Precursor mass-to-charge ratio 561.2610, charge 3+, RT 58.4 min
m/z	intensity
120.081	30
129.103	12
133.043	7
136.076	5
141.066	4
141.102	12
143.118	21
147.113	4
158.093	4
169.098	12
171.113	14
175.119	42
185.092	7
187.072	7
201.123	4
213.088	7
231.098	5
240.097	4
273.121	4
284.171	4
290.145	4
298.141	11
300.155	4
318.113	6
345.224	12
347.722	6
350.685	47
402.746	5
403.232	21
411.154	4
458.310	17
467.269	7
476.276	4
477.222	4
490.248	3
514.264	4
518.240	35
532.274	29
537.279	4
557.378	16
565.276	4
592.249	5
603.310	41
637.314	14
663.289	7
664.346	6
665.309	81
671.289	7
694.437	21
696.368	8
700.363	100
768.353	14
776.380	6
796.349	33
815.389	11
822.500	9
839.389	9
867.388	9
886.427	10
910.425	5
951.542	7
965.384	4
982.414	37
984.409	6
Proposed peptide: RMTEFMADPAEIDR
Confidence: 0.99
Alternatives: none close
Modified residues: none | Formula: C70H112N20O24S2 | Theoretical neutral mass: 1680.7600 Da | Mass error: +0.7 ppm | Matched intensity: 72% | Bond coverage: 10 of 13 | Protein match: Tryptophan--tRNA ligase (trpS, A1B925) | Species: Paracoccus denitrificans
Peaks accounted for:
120.081 → immonium F
141.102 → int. PA-28
158.093 → y_1-17
169.098 → int. PA
175.119 → y_1
185.092 → int. DP-28
187.072 → int. AD
213.088 → int. DP
231.098 → int. TE
273.121 → y_2-17
290.145 → y_2
298.141 → int. PAE
318.113 → int. MAD
350.685 → y_6(2+)
403.232 → y_3
490.248 → a_4
514.264 → y_4-18
518.240 → b_4
532.274 → y_4
603.310 → y_5
637.314 → a_5
665.309 → b_5
700.363 → y_6
768.353 → a_6
796.349 → b_6
815.389 → y_7
839.389 → a_7
867.388 → b_7
886.427 → y_8
965.384 → b_8-17
982.414 → b_8

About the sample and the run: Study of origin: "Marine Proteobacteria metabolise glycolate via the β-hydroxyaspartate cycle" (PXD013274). The sample originates from Paracoccus denitrificans PD1222. Experimental condition: strain: PD1222; material: cells; time: mid-exponential phase; extract: SDS lysate, tryptic peptides (SP3). The digestion used trypsin. Run on Q Exactive.